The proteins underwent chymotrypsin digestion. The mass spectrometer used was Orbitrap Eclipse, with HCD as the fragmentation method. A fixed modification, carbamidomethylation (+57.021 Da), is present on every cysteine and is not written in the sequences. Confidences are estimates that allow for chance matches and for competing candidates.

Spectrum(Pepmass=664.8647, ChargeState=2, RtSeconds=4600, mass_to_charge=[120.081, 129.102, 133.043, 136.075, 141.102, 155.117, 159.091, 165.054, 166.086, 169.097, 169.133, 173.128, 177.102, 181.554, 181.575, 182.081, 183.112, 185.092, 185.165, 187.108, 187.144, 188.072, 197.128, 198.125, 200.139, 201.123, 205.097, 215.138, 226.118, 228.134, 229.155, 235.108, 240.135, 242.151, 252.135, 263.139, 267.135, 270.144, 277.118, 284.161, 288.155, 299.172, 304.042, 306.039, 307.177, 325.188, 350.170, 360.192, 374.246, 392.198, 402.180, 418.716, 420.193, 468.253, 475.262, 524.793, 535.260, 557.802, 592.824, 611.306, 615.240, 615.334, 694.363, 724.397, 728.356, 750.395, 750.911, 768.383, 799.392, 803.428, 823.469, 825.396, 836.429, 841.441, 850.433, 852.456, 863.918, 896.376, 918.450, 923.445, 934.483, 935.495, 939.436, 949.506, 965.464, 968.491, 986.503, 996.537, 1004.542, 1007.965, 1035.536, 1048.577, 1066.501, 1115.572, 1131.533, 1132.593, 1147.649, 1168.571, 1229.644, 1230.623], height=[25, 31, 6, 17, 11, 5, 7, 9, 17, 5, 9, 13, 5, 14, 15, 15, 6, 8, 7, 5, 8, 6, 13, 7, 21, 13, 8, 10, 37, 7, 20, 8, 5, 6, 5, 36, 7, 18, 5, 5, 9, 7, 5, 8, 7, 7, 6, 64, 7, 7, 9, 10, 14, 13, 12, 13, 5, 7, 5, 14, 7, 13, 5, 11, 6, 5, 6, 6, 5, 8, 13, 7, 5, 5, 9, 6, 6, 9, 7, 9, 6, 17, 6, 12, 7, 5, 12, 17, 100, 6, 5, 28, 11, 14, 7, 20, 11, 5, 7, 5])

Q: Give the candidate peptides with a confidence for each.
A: VPQPERLDLVY - 99%

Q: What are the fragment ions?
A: 182.081 -> y_1; 1004.542 -> y_8; 1132.593 -> y_9; 1229.644 -> y_10; 615.334 -> y_10^2; 197.128 -> b_2; 325.188 -> b_3; 935.495 -> b_8; 468.253 -> b_8^2; 1048.577 -> b_9; 524.793 -> b_9^2; 1147.649 -> b_10; 263.139 -> y_2-18; 1115.572 -> y_9-17; 557.802 -> y_9-18^2; 307.177 -> b_3-18; 169.133 -> a_2; 724.397 -> internal PERLDL; 136.075 -> Y immonium

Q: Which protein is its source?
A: Rho family-interacting cell polarization regulator 1 (RIPOR1, Q6ZS17), residues 72 to 82.